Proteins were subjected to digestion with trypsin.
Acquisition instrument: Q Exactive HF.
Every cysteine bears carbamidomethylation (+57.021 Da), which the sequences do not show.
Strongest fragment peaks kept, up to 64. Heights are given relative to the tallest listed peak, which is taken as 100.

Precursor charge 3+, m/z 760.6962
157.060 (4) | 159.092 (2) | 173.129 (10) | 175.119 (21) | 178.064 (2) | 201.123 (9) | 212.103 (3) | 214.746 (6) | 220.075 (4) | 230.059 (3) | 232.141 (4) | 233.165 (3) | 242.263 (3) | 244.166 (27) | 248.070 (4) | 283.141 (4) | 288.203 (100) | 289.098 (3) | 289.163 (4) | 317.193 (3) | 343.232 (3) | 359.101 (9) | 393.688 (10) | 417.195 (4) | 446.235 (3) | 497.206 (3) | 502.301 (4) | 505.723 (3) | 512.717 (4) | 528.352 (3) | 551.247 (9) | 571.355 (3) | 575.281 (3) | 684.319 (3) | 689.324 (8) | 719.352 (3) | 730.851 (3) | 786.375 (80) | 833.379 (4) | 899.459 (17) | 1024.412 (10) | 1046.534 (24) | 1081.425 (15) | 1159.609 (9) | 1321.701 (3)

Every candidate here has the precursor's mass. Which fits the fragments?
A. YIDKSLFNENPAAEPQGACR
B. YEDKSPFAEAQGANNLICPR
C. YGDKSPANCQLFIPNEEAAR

The peptide is YGDKSPANCQLFIPNEEAAR (C). The number of matched b and y ions is 1 for A, 1 for B and 14 for C.

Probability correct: 99%
Identified fragments: 175.119 = y1, 212.103 = PN internal, 283.141 = PAN internal, 289.098 = CQ internal, 317.193 = y3, 393.688 = y7 2+, 417.195 = b8 2+, 446.235 = y4, 497.206 = b9 2+, 502.301 = QLFI internal, 551.247 = b5, 575.281 = y5, 684.319 = PANCQL internal, 689.324 = y6, 786.375 = y7, 833.379 = b8, 899.459 = y8, 1046.534 = y9, 1159.609 = y10